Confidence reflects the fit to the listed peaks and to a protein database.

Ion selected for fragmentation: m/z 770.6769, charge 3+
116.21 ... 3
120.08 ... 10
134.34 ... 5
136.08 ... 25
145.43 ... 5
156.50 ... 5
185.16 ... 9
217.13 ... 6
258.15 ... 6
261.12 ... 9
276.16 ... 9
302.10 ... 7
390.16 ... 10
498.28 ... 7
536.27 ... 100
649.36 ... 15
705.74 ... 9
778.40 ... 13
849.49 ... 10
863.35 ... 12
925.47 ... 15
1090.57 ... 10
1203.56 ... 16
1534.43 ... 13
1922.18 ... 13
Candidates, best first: {"IMQESC[Carbamidomethyl]NMLDYFEIPYEK": "90%"}
Modifications: carbamidomethylation on C6
Matched intensity: 72%
Bond coverage: 7 of 17
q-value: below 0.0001
Neutral mass: 2309.009 Da
Order taken from the database: I1-N7, M8-L9, D10-Y11, P15-Y16, E17-K18
Annotated peaks:
imm(F)	120.08
imm(Y)	136.08
a2	217.13
y2-H2O	258.15
internal PY	261.12
y2	276.16
internal PYE	390.16
y4	536.27
y5	649.36
y6	778.40
b7	863.35
y7	925.47
y9	1203.56

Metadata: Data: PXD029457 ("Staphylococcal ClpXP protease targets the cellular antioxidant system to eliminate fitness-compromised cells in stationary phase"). Taxonomy: Staphylococcus aureus. The enzyme used for digestion was trypsin. These spectra were measured on Orbitrap Fusion Lumos.